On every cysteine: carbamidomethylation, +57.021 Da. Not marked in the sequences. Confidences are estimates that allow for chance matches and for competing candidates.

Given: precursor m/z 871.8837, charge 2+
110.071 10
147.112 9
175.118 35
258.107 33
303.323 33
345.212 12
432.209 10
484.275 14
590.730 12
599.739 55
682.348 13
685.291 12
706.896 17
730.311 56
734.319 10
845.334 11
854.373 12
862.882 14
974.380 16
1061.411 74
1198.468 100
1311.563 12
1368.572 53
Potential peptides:
* SSTVGLHSEDYYNDR (0.99)
PTMs: none
Theoretical neutral mass: 1741.7544 Da
Matched intensity: 82%
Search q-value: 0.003
Neutral mass: 1741.753 Da
Assignments:
H immonium: 110.07
y(1): 175.12
b(3)-H2O: 258.11
b(5): 432.21
y(9)-H2O^2: 590.73
y(9)^2: 599.74
b(7): 682.35
y(5): 730.31
y(12)^2: 734.32
y(6): 845.33
precursor-H2O^2: 862.88
y(7): 974.38
y(8): 1061.41
y(9): 1198.47
y(10): 1311.56
y(11): 1368.57

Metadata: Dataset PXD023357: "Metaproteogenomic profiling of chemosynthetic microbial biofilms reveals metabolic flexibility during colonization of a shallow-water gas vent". Recorded for this sample: organism: microbial mat metagenome (Epsilon- and Gammaproteobacteria); material: filamentous microbial biofilm; setting: shallow-water marine gas vent, about 3 m depth; extract: total protein, Laemmli buffer and urea, in-gel trypsin digest; method: label-free nanoLC-MS/MS, C18, Q Exactive HF, data-dependent acquisition. Protease for the digest: trypsin.